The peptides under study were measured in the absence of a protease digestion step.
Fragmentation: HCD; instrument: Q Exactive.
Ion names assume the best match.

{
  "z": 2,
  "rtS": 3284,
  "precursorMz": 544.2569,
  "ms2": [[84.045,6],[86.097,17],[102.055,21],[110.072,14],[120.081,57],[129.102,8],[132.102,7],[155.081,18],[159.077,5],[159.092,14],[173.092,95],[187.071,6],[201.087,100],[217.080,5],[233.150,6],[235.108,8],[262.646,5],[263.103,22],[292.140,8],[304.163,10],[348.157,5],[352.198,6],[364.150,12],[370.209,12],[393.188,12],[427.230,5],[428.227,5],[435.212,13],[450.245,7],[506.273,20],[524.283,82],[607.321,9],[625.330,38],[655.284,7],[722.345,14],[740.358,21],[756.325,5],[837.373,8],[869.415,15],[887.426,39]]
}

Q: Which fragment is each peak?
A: 132.102 [y1 +L] | 233.150 [y2 +T] | 370.209 [y3 +H] | 427.230 [y4 +G] | 524.283 [y5 +P] | 262.646 [y5^2] | 625.330 [y6 +T] | 740.358 [y7 +D] | 887.426 [y8 +F] | 201.087 [b2 +AE] | 348.157 [b3 +F] | 352.198 [y3-H2O] | 506.273 [y5-H2O] | 607.321 [y6-H2O] | 304.163 [y6-H2O^2] | 722.345 [y7-H2O] | 869.415 [y8-H2O] | 435.212 [y8-H2O^2] | 173.092 [a2] | 155.081 [internal PG] | 217.080 [internal DT] | 235.108 [internal FD-CO] | 263.103 [internal FD] | 292.140 [internal PGH] | 364.150 [internal FDT] | 393.188 [internal TPGH] | 84.045 [imm E-H2O] | 86.097 [imm L/I] | 102.055 [imm E] | 110.072 [imm H] | 120.081 [imm F]

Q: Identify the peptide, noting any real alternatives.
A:
#1 AEFDTPGHTL (prob. 99%)

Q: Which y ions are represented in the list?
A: y1, y2, y3, y4, y5, y6, y7 and y8.

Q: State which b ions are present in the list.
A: b2 and b3.